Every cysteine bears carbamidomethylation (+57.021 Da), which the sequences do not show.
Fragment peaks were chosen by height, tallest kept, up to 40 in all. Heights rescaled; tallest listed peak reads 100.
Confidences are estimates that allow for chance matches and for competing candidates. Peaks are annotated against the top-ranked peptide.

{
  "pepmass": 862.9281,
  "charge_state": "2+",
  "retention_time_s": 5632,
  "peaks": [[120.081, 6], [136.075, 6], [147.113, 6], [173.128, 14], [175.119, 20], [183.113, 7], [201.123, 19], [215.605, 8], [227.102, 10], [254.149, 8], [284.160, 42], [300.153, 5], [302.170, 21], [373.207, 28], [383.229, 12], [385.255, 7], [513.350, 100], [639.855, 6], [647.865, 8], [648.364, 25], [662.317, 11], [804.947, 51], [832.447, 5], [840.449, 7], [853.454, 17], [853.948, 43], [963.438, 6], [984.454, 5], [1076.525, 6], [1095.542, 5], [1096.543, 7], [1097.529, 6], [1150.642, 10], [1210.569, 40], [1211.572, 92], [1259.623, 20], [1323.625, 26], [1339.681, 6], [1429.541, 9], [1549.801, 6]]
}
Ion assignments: 147.113 y(1) +K | 373.207 y(3) +PE | 963.438 y(8) | 1076.525 y(9) +I | 201.123 b(2) +IS | 183.113 b(2)-H2O | 254.149 b(3)-H2O | 173.128 a(2) | 136.075 imm Y
Suggested sequence: ISAYDVIM[+15.9949]ENSIPEK
Confidence: fairly high, 90%
Also possible: -
PTMs: oxidation on M8
Precursor error: +4.5 ppm
Matched intensity: 14%
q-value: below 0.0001
Measured neutral mass: 1723.842 Da
Order taken from the database: I1-S2, A3-V6, M8-I12, P13-E14

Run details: Enzyme used for proteolysis: trypsin. Fragmentation method: HCD.